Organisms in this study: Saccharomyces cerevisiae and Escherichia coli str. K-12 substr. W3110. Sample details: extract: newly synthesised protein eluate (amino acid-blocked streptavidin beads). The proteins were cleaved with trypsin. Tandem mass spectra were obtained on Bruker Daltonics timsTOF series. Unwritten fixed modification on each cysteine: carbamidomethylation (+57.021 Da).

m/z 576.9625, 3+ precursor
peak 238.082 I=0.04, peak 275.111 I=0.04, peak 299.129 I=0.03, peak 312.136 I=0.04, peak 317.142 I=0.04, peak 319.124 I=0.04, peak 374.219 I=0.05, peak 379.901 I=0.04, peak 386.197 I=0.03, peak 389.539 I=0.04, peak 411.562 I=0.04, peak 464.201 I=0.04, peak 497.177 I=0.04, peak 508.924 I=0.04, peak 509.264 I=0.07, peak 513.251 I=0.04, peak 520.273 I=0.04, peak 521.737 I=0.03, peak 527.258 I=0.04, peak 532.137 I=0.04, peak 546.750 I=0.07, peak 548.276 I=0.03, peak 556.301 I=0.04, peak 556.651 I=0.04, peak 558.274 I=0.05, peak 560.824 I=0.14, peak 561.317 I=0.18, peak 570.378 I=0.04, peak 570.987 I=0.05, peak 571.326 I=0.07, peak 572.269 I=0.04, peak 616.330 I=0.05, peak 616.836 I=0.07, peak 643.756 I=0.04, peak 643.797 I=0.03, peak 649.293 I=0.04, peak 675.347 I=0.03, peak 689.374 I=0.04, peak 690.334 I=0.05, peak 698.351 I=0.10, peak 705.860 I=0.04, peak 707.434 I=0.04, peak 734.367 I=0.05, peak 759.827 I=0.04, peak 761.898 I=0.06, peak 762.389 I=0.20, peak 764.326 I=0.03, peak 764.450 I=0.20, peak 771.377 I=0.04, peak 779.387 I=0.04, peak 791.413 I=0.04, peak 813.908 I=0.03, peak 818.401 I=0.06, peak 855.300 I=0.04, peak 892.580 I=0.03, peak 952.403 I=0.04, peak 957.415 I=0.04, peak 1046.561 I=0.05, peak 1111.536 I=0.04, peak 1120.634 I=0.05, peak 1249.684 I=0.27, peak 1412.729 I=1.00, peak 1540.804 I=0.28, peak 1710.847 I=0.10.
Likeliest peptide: STQYEGGNKGHRPAVK
How sure: 90%
Share of listed intensity explained: 54% | Precursor neutral mass: 1727.866 Da
Identified fragments: b3 (317.142), y7-NH3 2+ (374.219), y11 2+ (560.824), y5 (570.378), y12-H2O 2+ (616.330), y12-NH3 2+ (616.836), b12-H2O 2+ (649.293), y13-NH3 2+ (698.351), y6 (707.434), y14-H2O 2+ (761.898), y14-NH3 2+ (762.389), y7 (764.450), y11 (1120.634), y12 (1249.684), y13 (1412.729), y14 (1540.804)